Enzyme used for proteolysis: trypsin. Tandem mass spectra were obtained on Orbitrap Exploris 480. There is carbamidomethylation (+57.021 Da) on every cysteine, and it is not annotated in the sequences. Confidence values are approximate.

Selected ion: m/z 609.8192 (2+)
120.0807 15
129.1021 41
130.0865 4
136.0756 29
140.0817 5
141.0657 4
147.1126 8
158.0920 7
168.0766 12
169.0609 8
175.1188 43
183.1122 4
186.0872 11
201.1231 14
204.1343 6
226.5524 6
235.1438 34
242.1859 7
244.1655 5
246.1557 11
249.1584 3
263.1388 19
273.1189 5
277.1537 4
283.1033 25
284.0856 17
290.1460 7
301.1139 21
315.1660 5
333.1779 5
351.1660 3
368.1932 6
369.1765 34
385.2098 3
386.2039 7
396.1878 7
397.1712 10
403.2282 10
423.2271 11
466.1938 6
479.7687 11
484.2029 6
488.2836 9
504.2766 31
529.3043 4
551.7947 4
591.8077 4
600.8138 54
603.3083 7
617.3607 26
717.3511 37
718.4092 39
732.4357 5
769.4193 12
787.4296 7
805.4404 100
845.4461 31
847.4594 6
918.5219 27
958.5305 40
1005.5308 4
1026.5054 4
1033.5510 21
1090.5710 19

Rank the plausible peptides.
QGDISTLTIDR
Posterior probability: 0.99

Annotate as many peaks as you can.
175.1188 y1, 290.1460 y2, 403.2282 y3, 504.2766 y4, 617.3607 y5, 718.4092 y6, 805.4404 y7, 918.5219 y8, 1033.5510 y9, 1090.5710 y10, 186.0872 b2, 301.1139 b3, 386.2039 y3-NH3, 787.4296 y7-H2O, 168.0766 b2-H2O, 169.0609 b2-NH3, 283.1033 b3-H2O, 284.0856 b3-NH3, 396.1878 b4-H2O, 397.1712 b4-NH3, 484.2029 b5-NH3, 1026.5054 b10-H2O, 158.0920 a2, 273.1189 a3, 600.8138 parent-H2O(2+), 183.1122 int IS-H2O, 201.1231 int IS

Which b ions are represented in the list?
b2 and b3.

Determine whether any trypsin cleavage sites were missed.
No missed sites.

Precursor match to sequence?
The mass error is -1.1 ppm, as the calculated m/z is 609.8199.